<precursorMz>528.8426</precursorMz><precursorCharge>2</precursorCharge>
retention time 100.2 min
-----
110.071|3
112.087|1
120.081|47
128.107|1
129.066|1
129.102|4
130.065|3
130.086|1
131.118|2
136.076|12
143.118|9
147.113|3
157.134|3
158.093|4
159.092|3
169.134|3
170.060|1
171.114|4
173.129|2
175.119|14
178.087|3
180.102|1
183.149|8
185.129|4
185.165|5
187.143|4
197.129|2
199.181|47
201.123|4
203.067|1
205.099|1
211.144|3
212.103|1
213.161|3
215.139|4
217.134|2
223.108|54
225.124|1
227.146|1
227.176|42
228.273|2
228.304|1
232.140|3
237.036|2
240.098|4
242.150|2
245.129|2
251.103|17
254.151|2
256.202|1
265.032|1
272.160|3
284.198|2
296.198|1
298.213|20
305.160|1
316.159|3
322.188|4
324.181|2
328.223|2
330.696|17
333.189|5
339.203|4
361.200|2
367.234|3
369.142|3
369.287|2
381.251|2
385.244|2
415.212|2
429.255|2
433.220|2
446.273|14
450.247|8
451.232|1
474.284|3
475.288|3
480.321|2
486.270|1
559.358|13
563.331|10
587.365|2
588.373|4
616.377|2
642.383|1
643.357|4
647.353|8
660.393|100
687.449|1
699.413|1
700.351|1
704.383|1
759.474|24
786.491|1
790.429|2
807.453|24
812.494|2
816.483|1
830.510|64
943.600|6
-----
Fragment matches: 175.119 (y1), 232.140 (y2), 333.189 (y3), 446.273 (y4), 559.358 (y5), 759.474 (y7), 830.510 (y8), 943.600 (y9), 227.176 (b2), 298.213 (b3), 158.093 (y1-NH3), 316.159 (y3-NH3), 812.494 (y8-H2O), 480.321 (b5-H2O), 199.181 (a2), 143.118 (int. AV-CO), 157.134 (int. LA-CO), 171.114 (int. AV), 173.129 (int. VT-CO), 185.129 (int. LA), 187.143 (int. TI-CO), 197.129 (int. TI-H2O), 201.123 (int. VT), 215.139 (int. TI), 254.151 (int. AVT-H2O), 272.160 (int. AVT), 284.198 (int. LAV), 328.223 (int. TIL), 385.244 (int. LAVT), 112.087 (R-NH3 immonium)
Leading candidate: LLAVTILTGR
Posterior probability: 0.99
Other contenders: nothing close
Modified residues: none
Molecular formula: C48H89N13O13
Theoretical neutral mass: 1055.6703 Da
Error: +0.3 ppm
Explained intensity: 42%
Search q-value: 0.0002
Protein: Microsomal glutathione S-transferase 1 (A0A8R2QXR5)
Taxon: Bombyx mori
Measured neutral mass: 1055.671 Da

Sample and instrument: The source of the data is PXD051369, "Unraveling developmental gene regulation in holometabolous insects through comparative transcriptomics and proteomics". The sample comes from Bombyx mori. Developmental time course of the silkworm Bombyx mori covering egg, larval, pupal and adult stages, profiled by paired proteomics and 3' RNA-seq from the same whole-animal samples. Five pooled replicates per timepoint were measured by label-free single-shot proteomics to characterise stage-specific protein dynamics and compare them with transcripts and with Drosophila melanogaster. Sample details: material: whole animal; time: egg, freshly laid (white); stage: egg. Cleavage enzyme: trypsin. The fragmentation method was HCD, and the measurements were made on Orbitrap Exploris 480.